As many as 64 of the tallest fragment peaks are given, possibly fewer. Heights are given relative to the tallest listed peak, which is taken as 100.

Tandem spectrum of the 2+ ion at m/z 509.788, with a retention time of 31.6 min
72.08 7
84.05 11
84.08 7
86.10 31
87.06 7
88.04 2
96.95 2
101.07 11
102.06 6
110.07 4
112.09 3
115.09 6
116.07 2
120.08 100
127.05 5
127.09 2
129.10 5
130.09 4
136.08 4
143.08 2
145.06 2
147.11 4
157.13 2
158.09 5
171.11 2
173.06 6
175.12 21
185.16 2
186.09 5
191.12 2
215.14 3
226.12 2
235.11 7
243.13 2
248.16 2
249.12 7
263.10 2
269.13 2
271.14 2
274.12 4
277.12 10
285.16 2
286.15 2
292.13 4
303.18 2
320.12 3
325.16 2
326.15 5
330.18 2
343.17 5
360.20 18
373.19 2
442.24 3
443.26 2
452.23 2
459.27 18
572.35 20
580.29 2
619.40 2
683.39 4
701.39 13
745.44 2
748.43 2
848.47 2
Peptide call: AAQEALLFR (prob. 0.95)
Modified residues: none
Formula: C46H75N13O13
Backbone bonds with an ion: 4 of 8
Precursor neutral mass: 1017.561 Da
What each peak is:
84.05 imm E-H2O
86.10 imm L/I
101.07 imm Q
102.06 imm E
112.09 imm R-NH3
115.09 a2+
120.08 imm F
143.08 b2+
158.09 y1-NH3+
175.12 y1+
271.14 b3+
619.40 y5+
748.43 y6+
Likely co-fragmented peptide: GDFELVGQR/2 at m/z 510.76, with b2+ 173.06, y2+ 303.18, b3+ 320.12, y3+ 360.20, y4+ 459.27, y5+ 572.35, y6+ 701.39, y7+ 848.47

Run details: Peptides were generated by digestion with trypsin. Fragment ions were generated by HCD.